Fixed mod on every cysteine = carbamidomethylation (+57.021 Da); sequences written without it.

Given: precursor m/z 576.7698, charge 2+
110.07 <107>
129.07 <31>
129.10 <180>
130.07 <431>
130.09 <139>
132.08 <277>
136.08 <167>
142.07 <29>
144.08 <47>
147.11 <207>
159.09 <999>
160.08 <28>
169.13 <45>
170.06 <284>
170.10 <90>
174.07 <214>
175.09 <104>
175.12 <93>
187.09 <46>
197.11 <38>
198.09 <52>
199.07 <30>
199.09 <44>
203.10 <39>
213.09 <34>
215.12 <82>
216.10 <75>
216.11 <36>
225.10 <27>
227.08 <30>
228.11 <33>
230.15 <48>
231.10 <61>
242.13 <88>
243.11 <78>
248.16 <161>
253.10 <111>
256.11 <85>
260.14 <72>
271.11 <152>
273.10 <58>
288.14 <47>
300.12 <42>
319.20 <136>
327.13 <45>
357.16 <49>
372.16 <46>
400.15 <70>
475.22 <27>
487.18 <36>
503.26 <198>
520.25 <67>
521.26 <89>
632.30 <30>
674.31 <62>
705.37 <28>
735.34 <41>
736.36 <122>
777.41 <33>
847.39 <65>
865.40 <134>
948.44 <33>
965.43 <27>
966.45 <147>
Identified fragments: y1-H2O at 129.10; y1-NH3 at 130.09; y1 at 147.11; imm W at 159.09; int. TE-CO at 203.10; int. TE-H2O at 213.09; int. SQ at 216.10; y2-H2O at 230.15; int. TE at 231.10; y2 at 248.16; a2 at 260.14; b2 at 288.14; y3 at 319.20; y8-NH3²⁺ at 475.22; y4-H2O at 503.26; y4 at 521.26; y5-NH3 at 632.30; y6 at 736.36; y7-H2O at 847.39; y7 at 865.40; y8-H2O at 948.44; y8 at 966.45
Proposed sequence: WTESQW(+15.99)ATK
Match confidence: good, 90%
Could also be: n/a
PTMs: oxidation on W6; Calculated monoisotopic mass: 1151.5247 Da; Precursor mass error: +0.3 ppm; Share of listed intensity explained: 47%; Bond coverage: 7 of 8; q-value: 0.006; Measured neutral mass: 1151.525 Da; Order not shown by the fragments: S4-Q5

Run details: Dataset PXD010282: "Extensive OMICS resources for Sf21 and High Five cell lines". Organisms in this study: Spodoptera frugiperda and Trichoplusia ni. Sample conditions: strain: Sf21; material: cells; extract: tryptic peptides, high pH reversed-phase prefractionated; method: MaxQuant Andromeda peak list, HCD FTMS. Digest: trypsin. Where isotope peaks gave a fragment's charge, it was converted to its singly charged m/z.